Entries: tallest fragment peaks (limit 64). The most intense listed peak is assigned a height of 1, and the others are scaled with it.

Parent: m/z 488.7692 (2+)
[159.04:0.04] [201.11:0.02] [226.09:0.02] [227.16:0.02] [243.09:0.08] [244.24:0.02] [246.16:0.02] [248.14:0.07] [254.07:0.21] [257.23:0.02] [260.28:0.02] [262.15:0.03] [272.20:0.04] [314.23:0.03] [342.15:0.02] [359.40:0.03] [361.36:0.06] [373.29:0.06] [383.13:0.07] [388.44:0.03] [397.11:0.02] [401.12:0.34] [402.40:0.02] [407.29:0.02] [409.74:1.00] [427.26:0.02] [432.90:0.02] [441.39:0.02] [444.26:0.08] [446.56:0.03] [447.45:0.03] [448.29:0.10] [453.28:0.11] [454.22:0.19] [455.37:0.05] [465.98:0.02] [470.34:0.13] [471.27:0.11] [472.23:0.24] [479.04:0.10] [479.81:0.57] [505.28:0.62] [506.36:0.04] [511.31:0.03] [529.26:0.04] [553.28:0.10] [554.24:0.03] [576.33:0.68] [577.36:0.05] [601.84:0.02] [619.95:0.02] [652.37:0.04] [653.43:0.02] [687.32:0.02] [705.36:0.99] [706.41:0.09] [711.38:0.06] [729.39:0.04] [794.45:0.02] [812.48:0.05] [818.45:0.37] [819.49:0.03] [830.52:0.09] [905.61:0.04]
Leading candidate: ASIEAGSITK
Confidence: 99%
Source protein: 5'-nucleotidase (SAMN02745229_03951, A0A1M6FPE3); Protein positions: 389-398
Peaks accounted for:
* 159.04 = b2
* 248.14 = y2
* 254.07 = b3-H2O
* 272.20 = b3
* 361.36 = y3
* 373.29 = a4
* 383.13 = b4-H2O
* 401.12 = b4
* 409.74 = y8++
* 444.26 = a5 or y9-H2O++
* 448.29 = y4
* 453.28 = y9++
* 454.22 = b5-H2O
* 455.37 = b5-H2O isotope
* 472.23 = b5
* 479.81 = precursor-H2O++
* 505.28 = y5
* 506.36 = y5 isotope
* 511.31 = b6-H2O
* 529.26 = b6
* 576.33 = y6
* 577.36 = y6 isotope
* 687.32 = y7-H2O
* 705.36 = y7
* 706.41 = y7 isotope
* 711.38 = b8-H2O
* 729.39 = b8
* 812.48 = b9-H2O
* 818.45 = y8
* 819.49 = y8 isotope
* 830.52 = b9
* 905.61 = y9

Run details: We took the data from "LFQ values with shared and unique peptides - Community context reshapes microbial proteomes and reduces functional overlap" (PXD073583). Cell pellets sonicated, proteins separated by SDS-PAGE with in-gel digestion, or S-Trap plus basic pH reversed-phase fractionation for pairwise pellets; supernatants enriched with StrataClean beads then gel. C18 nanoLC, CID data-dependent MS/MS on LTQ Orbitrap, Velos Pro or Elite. Sample details: medium: YCFA medium. Digestion was done with trypsin. Fragmentation was carried out by CID. Fragment m/z values are accurate only to about 0.5.